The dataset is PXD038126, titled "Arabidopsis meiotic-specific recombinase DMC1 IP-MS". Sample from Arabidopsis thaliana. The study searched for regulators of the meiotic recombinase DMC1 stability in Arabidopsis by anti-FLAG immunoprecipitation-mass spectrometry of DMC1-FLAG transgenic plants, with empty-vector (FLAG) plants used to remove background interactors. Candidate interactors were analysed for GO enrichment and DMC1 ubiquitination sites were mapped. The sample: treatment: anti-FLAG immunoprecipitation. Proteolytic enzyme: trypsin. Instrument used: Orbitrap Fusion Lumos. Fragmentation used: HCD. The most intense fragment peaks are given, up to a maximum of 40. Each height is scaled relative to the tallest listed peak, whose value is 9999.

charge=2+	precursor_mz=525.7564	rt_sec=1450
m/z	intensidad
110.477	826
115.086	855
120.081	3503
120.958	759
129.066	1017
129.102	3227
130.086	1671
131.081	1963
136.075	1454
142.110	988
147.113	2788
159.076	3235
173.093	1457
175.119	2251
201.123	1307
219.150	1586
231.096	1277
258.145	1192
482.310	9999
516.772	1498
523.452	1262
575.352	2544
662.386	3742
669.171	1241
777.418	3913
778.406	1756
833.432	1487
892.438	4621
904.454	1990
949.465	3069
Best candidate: TGDDSSSLLR [0.99]
Molecular formula: C41H71N13O19
Intensity explained: 37%
Bond coverage: 6 of 9
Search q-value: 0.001
Precursor neutral mass: 1049.498 Da
Interpreted peaks: 892.44 y8, 777.42 y7, 662.39 y6, 159.08 b2, 949.47 y9, 575.35 y5, 175.12 y1, 131.08 a2